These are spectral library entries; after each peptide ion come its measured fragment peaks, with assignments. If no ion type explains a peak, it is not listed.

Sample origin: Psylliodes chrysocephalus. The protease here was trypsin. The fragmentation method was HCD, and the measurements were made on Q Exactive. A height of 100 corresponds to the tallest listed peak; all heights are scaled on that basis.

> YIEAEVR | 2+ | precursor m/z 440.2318
72.081:10 [imm. V]
84.045:2 [imm. E-H2O]
86.097:76 [imm. L/I]
102.056:6 [imm. E]
136.076:92 [imm. Y]
175.119:16 [y1+]
215.139:2 [IE-CO internal]
243.134:2 [IE internal]
249.160:100 [a2+]
257.161:2 [y2-NH3+]
274.186:15 [y2+]
277.153:14 [b2+]
330.129:2 [EAE internal]
403.229:4 [y3+]
406.199:1 [b3+]
431.721:3 [p-NH3++]
474.267:17 [y4+]
585.297:6 [y5-H2O+]
603.310:61 [y5+]
716.395:5 [y6+]
Estimated confidence: confident, 99%

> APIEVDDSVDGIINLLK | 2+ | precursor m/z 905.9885
129.102:40 [y1-H2O+]
130.087:17 [y1-NH3+]
141.102:58 [a2+]
143.118:12 [GI-CO internal]
147.113:33 [y1+]
169.097:100 [b2+]
171.113:12 [GI internal]
183.149:43 [PI-CO internal]
201.123:16 [EV-CO internal]
211.144:34 [PI internal]
215.139:12 [IE-CO internal]
228.134:32 [IN internal]
229.118:11 [EV internal]
243.133:20 [IE internal]
260.197:27 [y2+]
264.171:12 [b3-H2O+]
282.181:42 [b3+]
340.187:41 [PIE internal]
373.278:16 [y3+]
383.231:16 [a4+]
411.222:92 [b4+]
439.257:22 [PIEV internal]
482.297:24 [a5+]
487.325:37 [y4+]
510.295:41 [b5+]
554.280:13 [PIEVD internal]
600.407:31 [y5+]
625.318:17 [b6+]
770.513:43 [y7+]
870.482:21 [y16++]
885.546:37 [y8+]
984.603:14 [y9+]
1071.645:32 [y10+]
1186.667:27 [y11+]
1211.584:12 [b12+]
1301.695:91 [y12+]
1400.763:51 [y13+]
1529.815:45 [y14+]
1642.897:22 [y15+]
Estimated confidence: fairly confident, 90%

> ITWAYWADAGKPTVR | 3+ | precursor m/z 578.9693
136.076:36 [imm. Y]
159.092:100 [imm. W]
173.128:8 [TV-CO internal]
175.119:19 [y1+]
187.144:54 [a2+]
197.128:21 [b2-H2O+]
201.123:13 [TV internal]
207.113:14 [AY-CO internal]
215.139:32 [b2+]
230.129:14 [WA-CO internal]
235.107:10 [AY internal]
258.124:32 [WA internal]
260.138:17 [TW-CO internal]
288.134:20 [TW internal]
322.153:11 [YW-CO internal]
350.149:15 [YW internal]
359.171:16 [TWA internal]
364.725:7 [y7++]
383.206:12 [b3-H2O+]
421.187:22 [WAY internal]
457.756:16 [y9++]
472.288:49 [y4+]
550.796:42 [y10++]
632.327:51 [y11++]
657.409:25 [y6+]
667.846:47 [y12++]
728.442:32 [y7+]
760.887:23 [y13++]
811.405:9 [y14++]
843.470:43 [y8+]
914.506:60 [y9+]
1100.582:36 [y10+]
1263.641:9 [y11+]
Estimated confidence: confident, 99%

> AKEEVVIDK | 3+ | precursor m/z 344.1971
72.081:100 [imm. V]
84.045:4 [imm. E-H2O]
84.081:34 [imm. K-NH3]
86.097:31 [imm. L/I]
129.102:40 [y1-H2O+]
130.087:16 [y1-NH3+]
147.113:38 [y1+]
188.116:5 [y3++]
200.139:15 [b2+]
229.119:4 [EV internal]
237.649:16 [y4++]
244.129:6 [y2-H2O+]
262.140:70 [y2+]
311.168:3 [b3-H2O+]
375.223:60 [y3+]
458.225:20 [b4+]
474.292:31 [y4+]
486.252:4 [KEEV internal]
539.279:5 [b5-H2O+]
557.296:22 [b5+]
Estimated confidence: confident, 99%

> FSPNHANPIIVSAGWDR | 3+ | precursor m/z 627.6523
159.091:16 [imm. W]
175.119:45 [y1+]
183.149:24 [PI-CO internal]
185.165:17 [IV-CO internal]
207.112:21 [a2+]
211.144:12 [PI internal]
213.159:10 [IV internal]
235.108:20 [b2+]
384.673:19 [b7++]
424.192:22 [b8-H2O++]
433.201:51 [b8++]
489.743:24 [b9++]
533.245:50 [y4+]
546.285:11 [b10++]
604.283:38 [y5+]
654.302:8 [b6+]
691.314:100 [y6+]
768.341:53 [b7+]
790.385:88 [y7+]
903.468:96 [y8+]
978.482:32 [b9+]
1091.565:12 [b10+]
Estimated confidence: confident, 99%